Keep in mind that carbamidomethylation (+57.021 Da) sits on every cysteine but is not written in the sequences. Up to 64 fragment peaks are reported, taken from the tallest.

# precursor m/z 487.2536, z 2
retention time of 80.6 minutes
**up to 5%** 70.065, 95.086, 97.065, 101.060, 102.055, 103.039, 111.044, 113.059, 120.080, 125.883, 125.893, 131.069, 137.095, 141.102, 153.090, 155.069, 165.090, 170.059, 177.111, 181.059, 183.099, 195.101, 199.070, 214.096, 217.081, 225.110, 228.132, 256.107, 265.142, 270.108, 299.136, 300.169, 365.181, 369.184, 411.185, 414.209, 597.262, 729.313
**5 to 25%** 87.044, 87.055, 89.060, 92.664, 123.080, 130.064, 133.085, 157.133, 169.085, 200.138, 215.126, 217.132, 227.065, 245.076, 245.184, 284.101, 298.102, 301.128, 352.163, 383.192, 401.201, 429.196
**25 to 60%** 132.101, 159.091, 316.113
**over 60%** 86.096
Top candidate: EDAIWNLL (95%)
Modifications: none; Monoisotopic mass: 972.4916 Da; Mass error: +1.0 ppm; Explained intensity: 56%; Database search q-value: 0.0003; Protein's organism: Homo sapiens; Neutral mass: 972.493 Da; Cleavage: one end was not made by the enzyme; Stretches of unproven order: E1-D2, W5-N6
Ion assignments: 86.10 L/I immonium | 132.10 y1+ | 316.11 b3+ | 159.09 W immonium | 301.13 internal-WN | 245.08 b2+ | 429.20 b4+ | 87.06 N immonium | 227.07 b2-H2O+ | 200.14 internal-NL-CO | 298.10 b3-H2O+ | 401.20 a4+ | 245.18 y2+ | 414.21 internal-IWN | 729.31 b6+ | 411.19 b4-H2O+ | 102.06 a1+ | 597.26 b5-H2O+ | 300.17 internal-IW | 217.08 a2+ | 228.13 internal-NL

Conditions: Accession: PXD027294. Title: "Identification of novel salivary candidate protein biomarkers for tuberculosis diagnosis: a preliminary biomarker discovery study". The sample comes from Homo sapiens. Sample details: material: saliva. Protease: trypsin. Instrument = Q Exactive; fragmentation = HCD.